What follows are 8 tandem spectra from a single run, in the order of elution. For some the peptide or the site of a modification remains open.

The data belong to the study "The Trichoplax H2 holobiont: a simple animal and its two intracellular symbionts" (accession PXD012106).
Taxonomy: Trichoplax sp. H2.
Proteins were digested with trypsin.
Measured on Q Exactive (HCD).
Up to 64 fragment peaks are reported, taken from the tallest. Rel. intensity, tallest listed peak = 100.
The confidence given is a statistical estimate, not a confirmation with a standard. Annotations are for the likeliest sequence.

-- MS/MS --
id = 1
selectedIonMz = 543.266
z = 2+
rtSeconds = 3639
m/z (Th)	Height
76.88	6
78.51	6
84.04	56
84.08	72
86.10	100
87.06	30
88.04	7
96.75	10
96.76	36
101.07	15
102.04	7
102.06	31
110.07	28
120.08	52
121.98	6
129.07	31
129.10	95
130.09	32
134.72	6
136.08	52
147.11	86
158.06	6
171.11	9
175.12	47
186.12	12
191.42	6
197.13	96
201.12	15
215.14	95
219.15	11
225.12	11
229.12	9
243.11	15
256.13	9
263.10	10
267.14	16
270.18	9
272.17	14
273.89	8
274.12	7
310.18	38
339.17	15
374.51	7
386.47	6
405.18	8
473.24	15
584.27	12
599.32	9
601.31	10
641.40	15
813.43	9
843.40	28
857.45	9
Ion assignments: nothing assigned
Hits: no peptide assigned
Precursor neutral mass: 1084.517 Da

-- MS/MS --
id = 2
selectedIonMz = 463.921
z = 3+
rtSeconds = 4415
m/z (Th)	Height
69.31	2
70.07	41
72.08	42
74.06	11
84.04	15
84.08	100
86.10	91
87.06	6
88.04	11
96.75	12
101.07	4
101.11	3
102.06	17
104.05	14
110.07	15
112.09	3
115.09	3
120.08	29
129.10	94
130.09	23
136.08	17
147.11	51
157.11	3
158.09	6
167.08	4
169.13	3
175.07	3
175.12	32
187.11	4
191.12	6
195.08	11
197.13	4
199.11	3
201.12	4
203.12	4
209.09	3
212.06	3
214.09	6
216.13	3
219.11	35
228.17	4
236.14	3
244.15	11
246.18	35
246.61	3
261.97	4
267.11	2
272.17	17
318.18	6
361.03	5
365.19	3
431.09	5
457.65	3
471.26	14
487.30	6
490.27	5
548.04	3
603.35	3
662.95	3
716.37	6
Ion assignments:
y1	175.12
y2	272.17
y4	487.30
y4++	244.15
y7	716.37
b4	490.27
b5	603.35
y1-H2O	157.11
y1-NH3	158.09
a1	101.11
immonium P	70.07
immonium V	72.08
immonium K-NH3	84.08
immonium L/I	86.10
immonium D	88.04
immonium R-NH3	112.09
immonium F	120.08
Hits:
1. KFDVLAGGDSKPR, 65%
2. anything else, 35%
Precursor neutral mass: 1388.741 Da

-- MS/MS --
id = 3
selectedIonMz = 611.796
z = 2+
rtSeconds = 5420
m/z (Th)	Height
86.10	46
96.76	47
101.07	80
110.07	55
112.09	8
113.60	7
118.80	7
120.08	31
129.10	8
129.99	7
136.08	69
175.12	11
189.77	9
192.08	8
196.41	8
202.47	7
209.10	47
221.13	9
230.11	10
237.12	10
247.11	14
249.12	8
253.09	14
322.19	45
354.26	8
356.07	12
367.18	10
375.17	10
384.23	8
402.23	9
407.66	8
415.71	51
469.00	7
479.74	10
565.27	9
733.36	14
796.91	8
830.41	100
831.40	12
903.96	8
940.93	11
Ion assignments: nothing assigned
Hits: no peptide assigned
Precursor neutral mass: 1221.577 Da

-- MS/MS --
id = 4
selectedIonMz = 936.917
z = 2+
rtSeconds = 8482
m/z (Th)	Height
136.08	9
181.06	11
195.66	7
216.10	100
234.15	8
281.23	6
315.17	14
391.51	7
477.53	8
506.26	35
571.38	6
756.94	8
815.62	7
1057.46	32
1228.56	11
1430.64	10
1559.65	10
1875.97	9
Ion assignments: nothing assigned
Hits: unknown
Precursor neutral mass: 1871.819 Da

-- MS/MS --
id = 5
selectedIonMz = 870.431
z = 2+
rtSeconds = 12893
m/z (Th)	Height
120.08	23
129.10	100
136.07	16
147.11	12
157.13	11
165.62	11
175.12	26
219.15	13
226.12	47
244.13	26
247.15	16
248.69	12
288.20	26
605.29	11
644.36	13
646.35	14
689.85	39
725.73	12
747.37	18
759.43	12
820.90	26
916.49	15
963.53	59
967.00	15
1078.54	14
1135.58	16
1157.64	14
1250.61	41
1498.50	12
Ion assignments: nothing assigned
Hits: unknown
Precursor neutral mass: 1738.847 Da

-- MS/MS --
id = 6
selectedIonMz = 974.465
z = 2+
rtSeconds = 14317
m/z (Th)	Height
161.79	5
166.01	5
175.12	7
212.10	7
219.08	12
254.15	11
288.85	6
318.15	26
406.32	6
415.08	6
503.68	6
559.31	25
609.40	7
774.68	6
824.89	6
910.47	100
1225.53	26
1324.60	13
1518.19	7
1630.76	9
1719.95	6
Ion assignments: nothing assigned
Hits: no confident match
Precursor neutral mass: 1946.915 Da

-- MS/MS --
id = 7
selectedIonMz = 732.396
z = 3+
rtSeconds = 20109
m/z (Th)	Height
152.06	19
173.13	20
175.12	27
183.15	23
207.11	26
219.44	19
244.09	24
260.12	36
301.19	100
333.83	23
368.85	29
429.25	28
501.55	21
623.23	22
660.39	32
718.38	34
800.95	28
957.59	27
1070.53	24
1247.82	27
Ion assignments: nothing assigned
Hits: no reliable match
Precursor neutral mass: 2194.166 Da

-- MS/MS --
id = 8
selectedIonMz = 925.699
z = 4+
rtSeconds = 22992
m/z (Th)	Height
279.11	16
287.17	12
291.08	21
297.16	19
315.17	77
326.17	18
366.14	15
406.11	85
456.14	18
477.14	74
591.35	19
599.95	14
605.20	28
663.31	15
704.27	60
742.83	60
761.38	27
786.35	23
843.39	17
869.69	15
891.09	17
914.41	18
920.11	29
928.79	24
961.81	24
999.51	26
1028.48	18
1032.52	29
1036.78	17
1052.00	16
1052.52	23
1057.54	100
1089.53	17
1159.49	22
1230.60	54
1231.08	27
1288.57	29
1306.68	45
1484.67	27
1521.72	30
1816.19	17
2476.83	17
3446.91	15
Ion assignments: nothing assigned
Hits: not identified
Precursor neutral mass: 3698.767 Da